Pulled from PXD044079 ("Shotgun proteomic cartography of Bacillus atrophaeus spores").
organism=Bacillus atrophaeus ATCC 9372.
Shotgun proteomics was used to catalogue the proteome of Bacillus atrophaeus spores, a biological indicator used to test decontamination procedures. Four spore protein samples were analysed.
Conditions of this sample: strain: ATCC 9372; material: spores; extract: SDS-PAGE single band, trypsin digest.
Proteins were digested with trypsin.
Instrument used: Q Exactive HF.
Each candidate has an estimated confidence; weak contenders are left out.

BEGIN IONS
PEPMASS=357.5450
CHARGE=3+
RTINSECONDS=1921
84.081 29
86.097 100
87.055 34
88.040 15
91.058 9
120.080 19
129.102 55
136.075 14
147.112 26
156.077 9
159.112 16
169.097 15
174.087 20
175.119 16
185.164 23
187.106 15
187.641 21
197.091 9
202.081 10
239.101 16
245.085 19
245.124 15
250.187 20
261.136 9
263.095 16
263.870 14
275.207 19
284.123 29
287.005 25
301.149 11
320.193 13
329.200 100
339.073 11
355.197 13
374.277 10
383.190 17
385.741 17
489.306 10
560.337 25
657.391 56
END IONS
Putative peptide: NSVLPADVKK
Posterior probability: 99%
PTMs: none | Formula: C47H83N13O15 | Theoretical neutral mass: 1069.6132 Da | Mass error: +0.0 ppm | Share of listed intensity explained: 72% | Cleavages seen: 8 of 9 | Source protein: Transketolase (BATR1942_06975, A0ABM5LWU4) | Residues: 600-609
Fragment assignments: y1 +K 147.112; y2 +K 275.207; y3 +V 374.277; y3^2 187.641; y4 +D 489.306; y5 +A 560.337; y6 +P 657.391; y6^2 329.200; y7^2 +L 385.741; b2 +NS 202.081; b3 +V 301.149; y1-H2O 129.102; y6-H2O^2 320.193; b3-NH3 284.123; a1 87.055; a2 174.087; internal-SV-CO 159.112; internal-PA 169.097; internal-SV 187.106; internal-PADV 383.190; imm. K-NH3 84.081; imm. L/I 86.097; imm. D 88.040